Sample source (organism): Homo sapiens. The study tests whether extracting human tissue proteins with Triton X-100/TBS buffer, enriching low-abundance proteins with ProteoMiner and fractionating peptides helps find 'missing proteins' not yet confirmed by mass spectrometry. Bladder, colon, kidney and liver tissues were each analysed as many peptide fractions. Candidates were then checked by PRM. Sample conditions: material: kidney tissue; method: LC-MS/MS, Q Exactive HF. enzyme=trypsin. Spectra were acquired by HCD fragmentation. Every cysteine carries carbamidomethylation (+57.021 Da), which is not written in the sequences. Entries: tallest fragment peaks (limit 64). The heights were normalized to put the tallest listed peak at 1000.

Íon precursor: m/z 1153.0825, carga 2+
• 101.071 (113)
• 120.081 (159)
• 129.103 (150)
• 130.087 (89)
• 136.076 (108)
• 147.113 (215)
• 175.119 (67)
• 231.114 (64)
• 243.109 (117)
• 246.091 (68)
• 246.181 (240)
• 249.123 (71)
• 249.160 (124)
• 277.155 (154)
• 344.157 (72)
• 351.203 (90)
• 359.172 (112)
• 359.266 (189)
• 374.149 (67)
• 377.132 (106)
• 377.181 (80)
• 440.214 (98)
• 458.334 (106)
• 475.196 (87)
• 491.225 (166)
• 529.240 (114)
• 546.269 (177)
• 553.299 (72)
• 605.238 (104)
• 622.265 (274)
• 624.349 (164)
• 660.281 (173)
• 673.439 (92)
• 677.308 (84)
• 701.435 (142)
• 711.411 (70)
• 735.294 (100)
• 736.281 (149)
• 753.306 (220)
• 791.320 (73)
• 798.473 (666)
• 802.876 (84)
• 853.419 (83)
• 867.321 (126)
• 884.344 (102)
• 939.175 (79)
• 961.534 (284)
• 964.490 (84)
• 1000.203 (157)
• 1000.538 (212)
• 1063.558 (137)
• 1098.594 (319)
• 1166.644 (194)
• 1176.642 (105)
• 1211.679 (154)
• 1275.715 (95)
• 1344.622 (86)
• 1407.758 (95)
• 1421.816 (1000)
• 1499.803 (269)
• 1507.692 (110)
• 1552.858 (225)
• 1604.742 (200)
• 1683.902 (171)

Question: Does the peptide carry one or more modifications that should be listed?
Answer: Negative.

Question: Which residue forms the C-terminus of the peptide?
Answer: Lysine, symbol K.

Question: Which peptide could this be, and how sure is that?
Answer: FTQNMMMPIIHYPNEVIVK (prob. 99%)

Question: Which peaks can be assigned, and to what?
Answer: y12 1421.816, y7 798.473, y9 1098.594, y8 961.534, b5 622.265, y2 246.181, y13 1552.858, b6 753.306, y1 147.113, b13 1604.742, y3 359.266, y14 1683.902, b4 491.225, internal PIIHY 624.349, imm. F 120.081, y10 1211.679, y1-H2O 129.103, b6-NH3 736.281, b7-NH3 867.321, internal QN 243.109, imm. Q 101.071, b3-H2O 359.172, b12 1507.692, imm. Y 136.076, internal NMM 377.132, y4 458.334, b5-NH3 605.238, b7 884.344, b6-H2O 735.294, internal PNEV 440.214, y1-NH3 130.087, internal TQNM 475.196, b11 1344.622, b13++ 802.876, b3 377.181, internal TQN 344.157, internal PNEVI 553.299, b2 249.123, y12++ 711.411, internal NM 246.091, internal QNM 374.149, b2-H2O 231.114

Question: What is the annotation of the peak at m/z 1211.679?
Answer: m/z 1211.679 is due to y10, that is, the last 10 residues (IHYPNEVIVK), charge 1+.

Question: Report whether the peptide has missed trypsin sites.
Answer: The peptide contains none.